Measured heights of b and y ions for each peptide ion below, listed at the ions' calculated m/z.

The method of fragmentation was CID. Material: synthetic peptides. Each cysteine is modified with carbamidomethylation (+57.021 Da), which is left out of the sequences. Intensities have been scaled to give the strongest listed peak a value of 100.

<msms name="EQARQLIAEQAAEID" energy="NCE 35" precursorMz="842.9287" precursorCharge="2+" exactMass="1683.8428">
<mz>719.868 776.410 646.304 1039.553 655.347 910.510 1309.686 726.389 1167.612 775.347 1238.649 714.378 959.468 619.828 613.305 518.246 1438.729 584.309 778.407 485.247 376.171 447.209 329.146 247.129 1427.749 1072.552 1200.611 258.108 1356.712 520.280 839.473 420.240 846.384</mz>
<intensity>100 81 16 14 14 13 11 11 9 9 9 5 4 4 3 3 3 3 2 2 2 2 1 1 1 1 1 1 1 1 1 1 1</intensity>
<label>"b13²⁺" "b14²⁺" "y6" "b9" "b12²⁺" "b8" "b12" "b6" "b10" "y7" "b11" "y13²⁺" "y9" "b11²⁺" "b5" "y5" "b13" "b10²⁺" "y14²⁺" "b4" "y3" "y4" "b3" "y2" "y13" "y10" "y11" "b2" "y12" "b9²⁺" "b7" "b7²⁺" "y8"</label>
</msms>

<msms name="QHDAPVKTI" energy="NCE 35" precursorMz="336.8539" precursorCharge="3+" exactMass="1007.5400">
<mz>279.186 452.189 557.366 226.598 460.313 361.245 275.124 324.659 439.230 381.152 266.125 191.079 314.705 132.102 440.748 388.706 549.242 233.150 628.403 181.126 372.219 743.430</mz>
<intensity>100 37 24 23 17 17 11 10 8 7 5 4 3 2 2 2 1 1 1 1 1 1</intensity>
<label>"y5²⁺" "b4" "y5" "b4²⁺" "y4" "y3" "b5²⁺" "b6²⁺" "b8²⁺" "b3" "b2" "b3²⁺" "y6²⁺" "y1" "y8²⁺" "b7²⁺" "b5" "y2" "y6" "y3²⁺" "y7²⁺" "y7"</label>
</msms>

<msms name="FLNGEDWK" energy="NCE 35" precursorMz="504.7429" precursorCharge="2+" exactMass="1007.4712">
<mz>748.326 333.192 261.160 676.294 634.283 375.203 861.410 862.373 448.219 431.209 577.262 561.267 432.224 289.134 147.113</mz>
<intensity>100 25 24 21 17 8 5 4 3 2 2 1 1 1 1</intensity>
<label>"y6" "y2" "b2" "b6" "y5" "b3" "y7" "b7" "y3" "y7²⁺" "y4" "b5" "b4" "y4²⁺" "y1"</label>
</msms>

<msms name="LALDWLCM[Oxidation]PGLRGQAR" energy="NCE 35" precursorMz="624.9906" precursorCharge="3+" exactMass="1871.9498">
<mz>581.284 788.380 730.866 637.826 844.922 599.319 501.269 712.403 427.751 413.239 880.440 587.337 298.213 185.128 872.433 1019.469 721.868 849.926 294.172 431.236 379.225 700.421 350.714 854.495 814.408 750.379 1001.531 1116.522 374.215 1173.543 246.156 1286.627 1161.562</mz>
<intensity>100 95 77 73 72 20 18 17 16 13 12 7 6 4 3 3 2 1 1 1 1 1 1 1 1 1 1 1 1 1 1 1 1</intensity>
<label>"y10²⁺" "y13²⁺" "y12²⁺" "y11²⁺" "y14²⁺" "b5" "y9²⁺" "b6" "y8²⁺" "b4" "y15²⁺" "y5" "b3" "b2" "b7" "b8" "b12²⁺" "b15²⁺" "y5²⁺" "y4" "y7²⁺" "y6" "y6²⁺" "y8" "b14²⁺" "b13²⁺" "y9" "b9" "y3" "b10" "y2" "b11" "y10"</label>
</msms>

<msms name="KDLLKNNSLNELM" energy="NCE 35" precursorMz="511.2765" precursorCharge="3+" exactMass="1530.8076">
<mz>691.886 635.344 150.058 470.297 570.822 263.142 913.510 357.213 702.364 706.344 392.185 457.259 619.312 244.129 588.308 1026.594 598.392 644.850 413.743 299.700 712.435 826.478 820.387 179.110 235.652 1140.637 1175.609 934.430 1288.693</mz>
<intensity>100 25 5 4 3 2 1 1 1 1 1 1 1 1 1 1 1 1 1 1 1 1 1 1 1 1 1 1 1</intensity>
<label>"b12²⁺" "b11²⁺" "y1" "b4" "b10²⁺" "y2" "b8" "b3" "y12²⁺" "y6" "y3" "b8²⁺" "y5" "b2" "y10²⁺" "b9" "b5" "y11²⁺" "b7²⁺" "b5²⁺" "b6" "b7" "y7" "b3²⁺" "b4²⁺" "b10" "y10" "y8" "y11"</label>
</msms>

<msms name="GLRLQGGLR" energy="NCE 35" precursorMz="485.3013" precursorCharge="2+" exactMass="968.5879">
<mz>795.484 643.389 402.246 175.119 530.305 568.357 327.214 345.224 682.399 171.113 625.378 440.298 398.245 288.203 313.193 322.198 799.490</mz>
<intensity>100 100 57 50 50 36 36 35 34 24 23 13 7 3 1 1 1</intensity>
<label>"b8" "y6" "y4" "y1" "y5" "b5" "b3" "y3" "b7" "b2" "b6" "b4" "b8²⁺" "y2" "b6²⁺" "y6²⁺" "y7"</label>
</msms>

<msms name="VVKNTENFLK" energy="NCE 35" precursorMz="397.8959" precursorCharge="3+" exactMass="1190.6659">
<mz>497.272 546.806 521.308 199.144 336.190 327.239 865.441 407.265 376.203 523.287 147.113 260.197 261.158 466.745 650.351 441.282 271.668 542.330 671.372 932.484 751.398 433.224 785.415 325.679 204.136 393.211 221.145</mz>
<intensity>100 47 14 9 7 3 2 2 1 1 1 1 1 1 1 1 1 1 1 1 1 1 1 1 1 1 1</intensity>
<label>"y8²⁺" "y9²⁺" "y4" "b2" "b6²⁺" "b3" "y7" "y3" "y6²⁺" "b9²⁺" "y1" "y2" "y4²⁺" "b8²⁺" "y5" "b4" "b5²⁺" "b5" "b6" "b8" "y6" "y7²⁺" "b7" "y5²⁺" "y3²⁺" "b7²⁺" "b4²⁺"</label>
</msms>

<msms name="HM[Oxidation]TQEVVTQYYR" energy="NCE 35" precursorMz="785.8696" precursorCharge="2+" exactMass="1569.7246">
<mz>1286.638 730.352 829.420 928.489 1185.590 1057.531 501.246 285.102 629.304 841.387 742.319 1433.673 643.250 717.340 1070.494 338.182 1233.557 1396.620 942.435 514.208 386.149 593.299 617.282 421.197 535.750 415.214 371.663</mz>
<intensity>100 53 47 35 30 27 21 18 17 17 13 12 11 11 8 6 5 4 4 4 3 1 1 1 1 1 1</intensity>
<label>"y10" "y5" "y6" "y7" "y9" "y8" "y3" "b2" "y4" "b7" "b6" "y11" "b5" "y11²⁺" "b9" "y2" "b10" "b11" "b8" "b4" "b3" "y9²⁺" "b10²⁺" "b7²⁺" "b9²⁺" "y6²⁺" "b6²⁺"</label>
</msms>